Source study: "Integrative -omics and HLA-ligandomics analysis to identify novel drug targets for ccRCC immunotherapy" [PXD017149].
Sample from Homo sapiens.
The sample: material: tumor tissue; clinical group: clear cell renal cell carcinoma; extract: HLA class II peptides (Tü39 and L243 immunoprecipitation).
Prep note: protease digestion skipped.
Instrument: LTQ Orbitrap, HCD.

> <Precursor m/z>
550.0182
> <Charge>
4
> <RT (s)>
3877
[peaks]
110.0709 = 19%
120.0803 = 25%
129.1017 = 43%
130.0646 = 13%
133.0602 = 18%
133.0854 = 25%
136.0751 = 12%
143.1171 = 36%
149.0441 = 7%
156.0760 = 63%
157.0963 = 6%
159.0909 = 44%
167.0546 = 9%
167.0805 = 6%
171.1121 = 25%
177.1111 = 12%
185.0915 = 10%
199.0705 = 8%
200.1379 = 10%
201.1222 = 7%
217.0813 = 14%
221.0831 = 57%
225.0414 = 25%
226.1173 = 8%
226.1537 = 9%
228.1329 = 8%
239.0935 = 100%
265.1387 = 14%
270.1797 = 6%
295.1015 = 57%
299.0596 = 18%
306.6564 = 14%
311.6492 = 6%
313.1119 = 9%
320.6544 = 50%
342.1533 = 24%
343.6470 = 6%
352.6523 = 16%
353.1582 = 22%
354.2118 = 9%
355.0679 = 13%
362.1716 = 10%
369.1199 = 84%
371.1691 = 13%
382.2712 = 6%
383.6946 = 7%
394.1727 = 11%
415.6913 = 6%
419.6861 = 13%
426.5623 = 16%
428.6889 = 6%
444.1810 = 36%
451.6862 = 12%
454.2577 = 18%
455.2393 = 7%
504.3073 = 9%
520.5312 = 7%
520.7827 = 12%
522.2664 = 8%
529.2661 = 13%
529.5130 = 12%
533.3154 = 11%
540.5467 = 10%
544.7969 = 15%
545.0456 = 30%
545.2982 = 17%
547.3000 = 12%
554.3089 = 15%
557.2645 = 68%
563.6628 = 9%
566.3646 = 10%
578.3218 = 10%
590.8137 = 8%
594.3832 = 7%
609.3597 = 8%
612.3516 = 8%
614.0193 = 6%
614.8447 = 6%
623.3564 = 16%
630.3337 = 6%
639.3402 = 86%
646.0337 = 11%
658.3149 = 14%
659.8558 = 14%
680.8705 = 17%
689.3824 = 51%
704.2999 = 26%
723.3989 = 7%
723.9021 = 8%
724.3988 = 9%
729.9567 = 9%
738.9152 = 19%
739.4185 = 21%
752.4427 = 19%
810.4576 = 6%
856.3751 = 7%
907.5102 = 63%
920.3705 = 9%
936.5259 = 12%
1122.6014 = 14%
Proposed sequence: DGRDIM(ox)TDPSWPQKVIWH
How sure: 0.99
PTMs: oxidation on M6 | Theoretical neutral mass: 2196.0422 Da | From protein: Collagen alpha-1(XV) chain (COL15A1, P39059) | Species: Homo sapiens | Stretches of unproven order: D1-D4, T7-D8, Q13-K14
Assigned peaks: y1 +H (156.0760), y2 +W (342.1533), y3 +I (455.2393), y4 +V (554.3089), y6 +QK (810.4576), y7 +P (907.5102), y7++ (454.2577), y8++ +W (547.3000), y9++ +S (590.8137), y10++ +P (639.3402), y10+++ (426.5623), b4 (444.1810), b5 +I (557.2645), b6 +M(ox) (704.2999), b6++ (352.6523), b8 +TD (920.3705), y10-H2O++ (630.3337), b6-H2O++ (343.6470), b7-H2O++ (394.1727), b8-CH4SO (856.3751), b8-H2O++ (451.6862), a5 (529.2661), internal PSW-H2O (353.1582), internal PQK (354.2118), internal IM(ox)T (362.1716), internal PSW (371.1691), internal PQKVI (566.3646), internal PQKVIW (752.4427), imm H (110.0709), imm W (159.0909)